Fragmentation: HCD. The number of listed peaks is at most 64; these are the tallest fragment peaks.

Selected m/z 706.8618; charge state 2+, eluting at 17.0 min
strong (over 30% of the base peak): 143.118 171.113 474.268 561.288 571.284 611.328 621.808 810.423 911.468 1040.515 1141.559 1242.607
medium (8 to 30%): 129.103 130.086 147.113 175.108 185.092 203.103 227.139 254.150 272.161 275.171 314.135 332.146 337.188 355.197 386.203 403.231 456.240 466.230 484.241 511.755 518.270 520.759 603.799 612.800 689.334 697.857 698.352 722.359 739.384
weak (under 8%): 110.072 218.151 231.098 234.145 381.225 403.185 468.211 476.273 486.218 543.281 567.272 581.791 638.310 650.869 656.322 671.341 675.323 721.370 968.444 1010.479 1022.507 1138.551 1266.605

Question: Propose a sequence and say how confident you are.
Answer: AVTTETAQHAQGAK [very high]

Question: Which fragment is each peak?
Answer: {"imm H": 110.07, "y1-H2O": 129.10, "y1-NH3": 130.09, "a2": 143.12, "y1": 147.11, "b2": 171.11, "int. TT-CO": 175.11, "int. TT-H2O": 185.09, "int. TT": 203.10, "y2": 218.15, "int. TE": 231.10, "b3-H2O": 254.15, "b3": 272.16, "y3": 275.17, "int. TTE-H2O": 314.14, "int. TTE": 332.15, "b4-H2O": 355.20, "y4-NH3": 386.20, "int. TETA": 403.19, "y4": 403.23, "y9^2": 456.24, "y5": 474.27, "b5-H2O": 484.24, "y10-H2O^2": 511.76, "y10^2": 520.76, "y11^2": 571.28, "y6": 611.33, "y12-H2O^2": 612.80, "y12^2": 621.81, "b7-H2O": 656.32, "y13^2": 671.34, "p-H2O^2": 697.86, "p-NH3^2": 698.35, "y7-NH3": 722.36, "y7": 739.38, "y8": 810.42, "y9": 911.47, "y10-H2O": 1022.51, "y10": 1040.52, "b11": 1138.55, "y11": 1141.56, "y12": 1242.61, "b13": 1266.61}

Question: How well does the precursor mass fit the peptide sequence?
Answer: The error is +2.5 ppm relative to the theoretical m/z of 706.8601.